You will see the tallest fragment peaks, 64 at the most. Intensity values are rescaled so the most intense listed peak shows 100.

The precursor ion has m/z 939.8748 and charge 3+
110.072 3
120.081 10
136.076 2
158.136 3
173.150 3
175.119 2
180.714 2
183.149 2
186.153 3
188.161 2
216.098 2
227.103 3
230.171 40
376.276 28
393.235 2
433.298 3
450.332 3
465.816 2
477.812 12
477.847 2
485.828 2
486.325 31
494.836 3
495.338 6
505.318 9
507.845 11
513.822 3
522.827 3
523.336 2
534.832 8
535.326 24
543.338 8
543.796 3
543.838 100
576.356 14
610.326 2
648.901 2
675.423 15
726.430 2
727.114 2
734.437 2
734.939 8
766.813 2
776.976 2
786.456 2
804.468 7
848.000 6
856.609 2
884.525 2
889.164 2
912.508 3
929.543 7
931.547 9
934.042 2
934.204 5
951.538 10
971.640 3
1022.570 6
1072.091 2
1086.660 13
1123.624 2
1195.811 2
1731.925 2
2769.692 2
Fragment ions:
  120.081 imm(F)
  216.098 int. NT
  230.171 intact tag
  376.276 y1
  477.812 b4-NH3++
  486.325 b4++
  505.318 y2
  534.832 b5-H2O++
  535.326 b5-NH3++
  543.838 b5++
  576.356 y3
  610.326 y9-H2O++
  648.901 b7++
  675.423 y4
  734.437 b9++
  786.456 y5-H2O
  804.468 y5
  848.000 b11++
  856.609 b3
  934.042 b13++
  934.204 prec-NH3+++
  951.538 y6
  971.640 b4
  1022.570 y7
  1072.091 b15++
  1086.660 b5
  1123.624 y8
  1731.925 y14
Sequences that fit:
- [+229.1629]-LRK[+229.1629]DDPIGNLNTAFEVAEK[+229.1629] - very strong, 99%
Calculated mass: 2816.6005 Da
Mass error: +0.7 ppm
Matched intensity: 75%
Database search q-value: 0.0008
Protein match: Alpha-actinin-3 (Actn3, O88990)
Position in protein: 209-227
Species: Mus musculus
Measured neutral mass: 2816.603 Da
Order taken from the database: L1-K3, P6-I7, G8-N9, L10-N11

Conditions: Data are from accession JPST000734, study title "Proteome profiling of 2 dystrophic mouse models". The origin of the sample is Mus musculus. Muscle cryosections lysed in SDS, filter-aided digestion with trypsin, TMT10plex labelling, IPG-IEF pH 3.7-4.9 peptide fractionation; nanoLC C18 with DMSO/formic acid gradient, Q Exactive data-dependent top-5 HCD. Sample details: strain: C57BL/6 background; material: tibialis anterior muscle; health: mixed: healthy and Duchenne muscular dystrophy models; time: 80 weeks of age; multiplexed genotypes: wild type, mdx, mdx52 (3 mice each); fraction: IEF fraction 72. Enzymatic digestion was performed using trypsin. Precursors were fragmented using HCD; instrument: Q Exactive.